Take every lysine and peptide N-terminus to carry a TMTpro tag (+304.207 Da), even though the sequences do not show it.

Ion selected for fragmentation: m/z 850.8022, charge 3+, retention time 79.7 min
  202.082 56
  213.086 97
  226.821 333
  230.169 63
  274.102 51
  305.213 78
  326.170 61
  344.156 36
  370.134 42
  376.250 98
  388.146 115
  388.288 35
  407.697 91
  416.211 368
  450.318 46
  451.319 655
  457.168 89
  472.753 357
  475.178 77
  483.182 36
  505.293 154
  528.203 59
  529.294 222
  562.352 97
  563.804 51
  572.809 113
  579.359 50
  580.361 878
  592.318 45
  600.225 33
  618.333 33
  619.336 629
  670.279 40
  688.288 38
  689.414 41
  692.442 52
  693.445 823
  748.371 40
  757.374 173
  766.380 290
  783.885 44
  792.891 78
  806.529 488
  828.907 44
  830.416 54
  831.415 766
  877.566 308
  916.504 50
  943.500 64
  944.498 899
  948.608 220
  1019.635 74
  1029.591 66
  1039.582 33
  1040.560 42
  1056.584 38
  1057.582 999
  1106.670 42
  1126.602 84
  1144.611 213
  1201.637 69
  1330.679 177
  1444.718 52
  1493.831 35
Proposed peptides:
  AENPDLISGENSAAALLEK - very strong, 99%
PTMs: only the fixed ones; Calculated monoisotopic mass: 2549.3834 Da; Matched intensity: 72%; Bond coverage: 17 of 18; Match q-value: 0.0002; Order taken from the database: P4-D5
Identified fragments: 451.319 = y1; 580.361 = y2; 693.445 = y3; 806.529 = y4; 877.566 = y5; 948.608 = y6; 1019.635 = y7; 1106.670 = y8; 376.250 = b1; 505.293 = b2; 619.336 = b3; 831.415 = b5; 944.498 = b6; 1057.582 = b7; 1144.611 = b8; 1201.637 = b9; 1330.679 = b10; 1444.718 = b11; 562.352 = y2-18; 1040.560 = b7-17; 1126.602 = b8-18; 916.504 = a6; 1029.591 = a7; 202.082 = internal NS; 213.086 = internal PD; 274.102 = internal SGE; 326.170 = internal PDL; 344.156 = internal NSAA; 388.146 = internal SGEN; 305.213 = intact tag

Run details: Protease: trypsin. Acquired on Orbitrap Fusion Lumos.